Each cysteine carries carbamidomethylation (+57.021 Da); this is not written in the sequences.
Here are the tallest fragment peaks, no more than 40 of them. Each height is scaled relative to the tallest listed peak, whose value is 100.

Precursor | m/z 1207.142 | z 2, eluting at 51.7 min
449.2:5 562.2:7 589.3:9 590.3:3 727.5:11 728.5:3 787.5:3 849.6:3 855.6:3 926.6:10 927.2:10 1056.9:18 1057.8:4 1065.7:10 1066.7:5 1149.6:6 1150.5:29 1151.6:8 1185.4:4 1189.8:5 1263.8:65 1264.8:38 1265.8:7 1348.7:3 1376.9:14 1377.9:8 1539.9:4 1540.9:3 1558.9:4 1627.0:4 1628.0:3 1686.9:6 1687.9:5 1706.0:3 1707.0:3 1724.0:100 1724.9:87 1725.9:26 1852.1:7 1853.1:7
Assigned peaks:
727.5,y7
855.6,y8 +Q
1065.7,y10 +PI
1263.8,y12 +PT
1376.9,y13 +I
1539.9,y14 +Y
1627.0,y15 +S
1724.0,y16 +P
1852.1,y17 +K
926.6,y17++
1056.9,y19++ +FI
449.2,b4
562.2,b5 +I
787.5,b7 +KP
1150.5,b10 +SYI
1348.7,b12 +PT
1558.9,b14 +PI
1686.9,b15 +Q
1706.0,y16-H2O
728.5,y7 isotope
1066.7,y10 isotope
1151.6,b10 isotope
1264.8,y12 isotope
1377.9,y13 isotope
1628.0,y15 isotope
1687.9,b15 isotope
1724.9,y16 isotope
Call: DADFIKPSYIPTPIQPSITPGR, 0.99
Modifications: none | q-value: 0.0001 | Protein: Uncharacterized protein (CHLRE_06g273550v5, A8HVK7) | Species: Chlamydomonas reinhardtii | Order not fixed by the main ion series: D1-D3, P11-T12, P13-I14, P16-R22

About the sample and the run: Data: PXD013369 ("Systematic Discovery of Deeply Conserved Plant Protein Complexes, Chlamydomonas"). The sample was obtained from Chlamydomonas reinhardtii. Native lysis (liquid N2 grinding, freeze-thaw, NP40 buffer, sonication) or CelLytic PN nuclear extraction; SEC (BioSep-SEC-s4000) or mixed-bed ion exchange (PolyWAX-PolyWAX-PolyCAT); trypsin digestion (SP3 or in solution); C18 desalting; 75 min topspeed CID LC-MS/MS on Orbitrap Fusion or Fusion Lumos. Conditions of this sample: run type: fraction series; material: whole cells; fraction: 50. Protein cleavage by trypsin. The data were collected using CID fragmentation. Fragment m/z values are accurate only to about 0.5.